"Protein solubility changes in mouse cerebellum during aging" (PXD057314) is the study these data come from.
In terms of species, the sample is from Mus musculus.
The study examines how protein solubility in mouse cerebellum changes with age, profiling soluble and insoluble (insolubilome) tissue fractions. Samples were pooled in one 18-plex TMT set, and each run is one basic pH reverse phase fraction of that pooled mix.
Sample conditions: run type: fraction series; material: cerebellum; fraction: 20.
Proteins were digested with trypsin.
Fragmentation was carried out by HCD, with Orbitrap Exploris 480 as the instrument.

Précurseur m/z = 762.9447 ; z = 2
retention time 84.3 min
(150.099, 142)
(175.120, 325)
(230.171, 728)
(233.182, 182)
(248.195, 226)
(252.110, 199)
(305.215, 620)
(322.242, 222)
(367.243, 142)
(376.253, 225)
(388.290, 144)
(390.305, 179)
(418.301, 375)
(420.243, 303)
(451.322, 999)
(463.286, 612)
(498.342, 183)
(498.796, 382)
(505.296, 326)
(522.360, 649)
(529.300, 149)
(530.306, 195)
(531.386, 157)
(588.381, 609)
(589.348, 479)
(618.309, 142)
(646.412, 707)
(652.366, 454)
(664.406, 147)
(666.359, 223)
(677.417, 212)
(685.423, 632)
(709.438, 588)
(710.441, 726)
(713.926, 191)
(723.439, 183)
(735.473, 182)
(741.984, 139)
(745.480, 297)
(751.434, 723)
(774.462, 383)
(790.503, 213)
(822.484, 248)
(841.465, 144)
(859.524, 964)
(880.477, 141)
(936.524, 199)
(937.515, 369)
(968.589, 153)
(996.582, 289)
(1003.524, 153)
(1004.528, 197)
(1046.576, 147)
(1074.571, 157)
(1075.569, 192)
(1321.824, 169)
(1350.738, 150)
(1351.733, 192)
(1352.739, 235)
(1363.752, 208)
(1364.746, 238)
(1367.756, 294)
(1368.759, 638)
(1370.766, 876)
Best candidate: (tmtpro)-AEFVWHK(tmtpro)
ID confidence: 0.99
Modified residues: a TMTpro tag on the N-terminus and a TMTpro tag on K7; Chemical formula: C61[13C]14H111N13[15N]4O16; Bonds covered: 6 of 6; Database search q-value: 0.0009; Precursor neutral mass: 1523.875 Da; Stretches of unproven order: none
Fragment ions: [(451.322, "y1"), (751.434, "b4"), (305.215, "cleaved tag"), (588.381, "y2"), (652.366, "b3"), (774.462, "y3"), (937.515, "b5"), (505.296, "b2"), (376.253, "b1"), (1075.569, "b6 M+1"), (723.439, "a4"), (1074.571, "b6"), (1046.576, "a6")]